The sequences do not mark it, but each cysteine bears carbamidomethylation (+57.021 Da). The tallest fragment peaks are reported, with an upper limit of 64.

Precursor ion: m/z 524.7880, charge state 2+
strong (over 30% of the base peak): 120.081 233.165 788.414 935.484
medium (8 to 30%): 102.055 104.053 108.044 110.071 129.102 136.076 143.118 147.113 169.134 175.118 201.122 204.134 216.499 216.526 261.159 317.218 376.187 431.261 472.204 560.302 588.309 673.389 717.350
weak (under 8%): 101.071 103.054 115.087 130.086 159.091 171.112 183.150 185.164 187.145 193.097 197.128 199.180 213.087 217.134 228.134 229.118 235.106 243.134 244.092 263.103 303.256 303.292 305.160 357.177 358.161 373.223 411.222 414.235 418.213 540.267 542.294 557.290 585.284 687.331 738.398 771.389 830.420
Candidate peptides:
1) IFDLENLGK | secure
Chemical formula: C48H77N11O15 | Precursor error: +1.3 ppm | Matched intensity: 68% | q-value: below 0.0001 | Protein: Aspartoacylase (ASPA, P45381) | Protein positions: 72-80 | Species: Homo sapiens | Precursor neutral mass: 1047.561 Da
What each peak is:
  102.06 imm(E)
  120.08 imm(F)
  129.10 y1-H2O
  130.09 y1-NH3
  143.12 int LG-CO
  147.11 y1
  171.11 int LG
  201.12 int DL-CO
  204.13 y2
  228.13 int NL
  229.12 int DL
  233.17 a2
  235.11 int FD-CO
  243.13 int LE
  244.09 int EN
  261.16 b2
  263.10 int FD
  317.22 y3
  357.18 int LEN
  358.16 int DLE
  376.19 b3
  414.24 y4-NH3
  431.26 y4
  472.20 int DLEN
  542.29 y5-H2O
  560.30 y5
  673.39 y6
  771.39 y7-NH3
  788.41 y7
  935.48 y8

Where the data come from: The sample was obtained from Homo sapiens. Experimental condition: material: brain tissue; clinical group: control. Digested with trypsin. How were the spectra acquired? On Q Exactive HF, using HCD.